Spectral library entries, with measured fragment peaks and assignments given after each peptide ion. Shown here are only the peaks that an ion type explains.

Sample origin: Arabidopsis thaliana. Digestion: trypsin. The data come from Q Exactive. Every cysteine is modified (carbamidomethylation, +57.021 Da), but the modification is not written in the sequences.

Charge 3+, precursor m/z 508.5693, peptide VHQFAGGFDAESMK
110.072: 42 (imm(H))
120.081: 999 (imm(F))
129.103: 120 (y1-18)
130.086: 40 (y1-17)
147.113: 140 (y1)
159.077: 40 (internal DA-28)
187.073: 46 (internal DA)
237.135: 181 (b2)
266.126: 44 (internal HQ)
278.153: 49 (y2)
365.190: 289 (b3)
476.216: 37 (y4-18)
494.222: 120 (y4)
512.264: 65 (b4)
565.263: 200 (y5)
662.279: 42 (y6-18)
680.293: 564 (y6)
697.346: 208 (b7)
941.406: 118 (y9)
Est. probability: 99%

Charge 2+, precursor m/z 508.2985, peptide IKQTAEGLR
84.081: 205 (imm(K-17))
86.097: 272 (imm(L/I))
101.071: 25 (imm(Q))
101.108: 24 (imm(K))
175.119: 114 (y1)
224.176: 21 (b2-18)
225.160: 43 (b2-17)
242.186: 265 (b2)
257.161: 25 (internal KQ)
328.199: 21 (y3-17)
345.224: 167 (y3)
352.233: 25 (b3-18)
370.245: 157 (b3)
378.703: 80 (y7-18^2+)
442.752: 72 (y8-18^2+)
443.244: 105 (y8-17^2+)
451.757: 567 (y8^2+)
457.240: 26 (y4-17)
474.266: 80 (y4)
499.293: 39 (precursor-18^2+)
499.791: 43 (precursor-18^2+ 13C)
545.304: 174 (y5)
646.352: 554 (y6)
756.400: 135 (y7-18)
757.385: 155 (y7-17)
774.411: 999 (y7)
902.508: 48 (y8)
Est. probability: 99%

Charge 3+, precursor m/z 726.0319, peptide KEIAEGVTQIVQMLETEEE
201.087: 84 (internal AE)
203.103: 226 (internal ET-28)
212.102: 79 (internal TQ-18)
213.086: 258 (internal ET-18)
228.134: 113 (internal VQ)
230.114: 148 (internal TQ)
231.098: 156 (internal ET)
240.134: 96 (b2-18)
243.133: 105 (internal EI)
258.108: 103 (internal AEG)
259.092: 999 (y2-18)
277.103: 306 (y2)
360.140: 84 (internal ETE)
371.228: 87 (b3)
373.189: 105 (internal QML)
414.730: 105 (b8^2+)
442.266: 97 (b4)
469.753: 82 (b9-18^2+)
507.193: 103 (y4)
535.303: 247 (b10^2+)
571.311: 301 (b5)
628.332: 328 (b6)
648.860: 106 (b12^2+)
714.382: 103 (b13^2+)
828.452: 102 (b8)
956.505: 893 (b9)
1069.591: 621 (b10)
1168.660: 278 (b11)
1296.722: 118 (b12)
Est. probability: 99%

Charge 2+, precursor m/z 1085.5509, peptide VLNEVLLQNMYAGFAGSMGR
185.166: 47 (a2)
213.158: 53 (b2)
229.115: 52 (internal EV)
232.140: 71 (y2)
244.092: 173 (internal NE)
325.152: 54 (internal NEV-18)
327.203: 149 (b3)
343.160: 333 (internal NEV)
357.177: 47 (internal LNE)
439.218: 96 (b4-17)
456.242: 456 (b4)
507.235: 246 (y5)
527.315: 70 (a5)
538.281: 48 (b5-17)
555.312: 203 (b5)
578.269: 241 (y6)
651.371: 171 (b6-17)
668.395: 249 (b6)
725.335: 76 (y7)
782.356: 405 (y8)
853.401: 340 (y9)
1016.448: 431 (y10)
1147.484: 348 (y11)
1261.542: 729 (y12)
1372.575: 199 (y13-17)
1389.604: 999 (y13)
1502.687: 900 (y14)
1598.754: 76 (y15-17)
1615.768: 950 (y15)
1714.830: 168 (y16)
Est. probability: 90%